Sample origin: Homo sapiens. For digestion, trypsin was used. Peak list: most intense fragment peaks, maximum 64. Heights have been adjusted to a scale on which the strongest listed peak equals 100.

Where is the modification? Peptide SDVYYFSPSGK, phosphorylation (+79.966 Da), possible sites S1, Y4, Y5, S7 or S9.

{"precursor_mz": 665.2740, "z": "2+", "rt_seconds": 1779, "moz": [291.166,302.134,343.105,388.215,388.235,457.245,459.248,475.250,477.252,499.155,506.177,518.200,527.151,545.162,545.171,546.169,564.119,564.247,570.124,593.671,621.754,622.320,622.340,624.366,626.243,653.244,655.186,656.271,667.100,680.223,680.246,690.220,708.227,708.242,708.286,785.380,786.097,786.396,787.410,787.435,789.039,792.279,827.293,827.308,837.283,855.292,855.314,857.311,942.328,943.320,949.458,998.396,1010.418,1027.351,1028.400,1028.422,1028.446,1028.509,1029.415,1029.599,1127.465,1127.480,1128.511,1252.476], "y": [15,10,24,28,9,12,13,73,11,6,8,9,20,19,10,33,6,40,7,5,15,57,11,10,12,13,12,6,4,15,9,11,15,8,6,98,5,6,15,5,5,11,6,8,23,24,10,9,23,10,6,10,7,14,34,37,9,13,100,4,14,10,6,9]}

The signal assigned to b(4) at 545.162 and y(7) at 785.380 is compatible with Y4 and not with Y5. Looking at y(9)^2+ at 564.247, y(10)^2+ at 621.754 and y(8) at 1028.422, the match is with Y4, not with S1. A fit to y(5) at 475.250, y(6) at 622.320 and y(7) at 785.380 is obtained with Y4 and not with S7. The modification is assigned to Y4: SDVY(+79.97)YFSPSGK.

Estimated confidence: confident, 99%
Ion assignments:
y(3) 291.166
y(4) 388.215
y(5) 475.250
y(6) 622.320
y(7) 785.380
y(8) 1028.422
y(9) 1127.480
y(9)^2+ 564.247
y(10)^2+ 621.754
b(3) 302.134
b(4) 545.162
b(5) 708.227
b(6) 855.292
b(7) 942.328
y(5)-18 457.245
b(4)-18 527.151
b(5)-18 690.220
b(6)-18 837.283
precursor-18^2+ 656.271
int VY(+79.97) 343.105